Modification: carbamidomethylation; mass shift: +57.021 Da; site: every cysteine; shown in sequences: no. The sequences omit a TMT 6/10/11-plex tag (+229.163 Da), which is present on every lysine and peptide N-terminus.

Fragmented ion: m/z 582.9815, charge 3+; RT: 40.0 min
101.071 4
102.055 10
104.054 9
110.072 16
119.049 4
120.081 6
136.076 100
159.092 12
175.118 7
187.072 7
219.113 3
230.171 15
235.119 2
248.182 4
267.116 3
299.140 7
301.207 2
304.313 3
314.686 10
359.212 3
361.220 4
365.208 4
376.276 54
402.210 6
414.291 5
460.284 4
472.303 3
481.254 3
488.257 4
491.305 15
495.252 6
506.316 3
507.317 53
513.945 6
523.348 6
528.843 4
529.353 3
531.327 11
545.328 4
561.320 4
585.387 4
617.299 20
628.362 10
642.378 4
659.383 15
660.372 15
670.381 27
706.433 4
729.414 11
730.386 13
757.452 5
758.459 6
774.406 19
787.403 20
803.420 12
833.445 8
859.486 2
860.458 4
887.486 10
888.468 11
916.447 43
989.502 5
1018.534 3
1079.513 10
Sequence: AIMDNLMTHDK
Posterior probability: 99%
Molecular formula: C69[13C]8H129N17[15N]2O22S2
Precursor error: +1.0 ppm
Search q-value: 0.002
Protein: DOP1 leucine zipper like protein A (Dop1a, D4A0Y2)
Position in protein: 2120-2130
Species: Rattus norvegicus
Order not shown by the fragments: D4-N5
Fragment ions: immonium M 104.05 | immonium H 110.07 | tag ion 230.17 | b1 301.21 | y3 2+ 314.69 | y4 2+ 365.21 | y1 376.28 | b2 414.29 | y2 491.31 | b3 545.33 | y3 628.36 | y4 729.41 | b5 774.41 | y5 860.46 | b6 887.49 | b7 1018.53
Probable co-eluting peptide: EEELGEYYMK, charge 3, m/z 583.63; its peaks: b2 488.26 | y2 507.32 | b3 617.30 | y3 670.38 | b4 730.39 | b5 787.40 | y4 833.45 | b6 916.45 | b7 1079.51

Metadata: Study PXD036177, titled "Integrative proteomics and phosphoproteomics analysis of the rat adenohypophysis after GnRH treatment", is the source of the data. Sample organism: Rattus norvegicus. Sample details: material: adenohypophysis; multiplexed conditions: negative control and GnRH (gonadorelin) treated. Enzyme: trypsin. The instrument in this experiment was Q Exactive HF; ions were fragmented by HCD.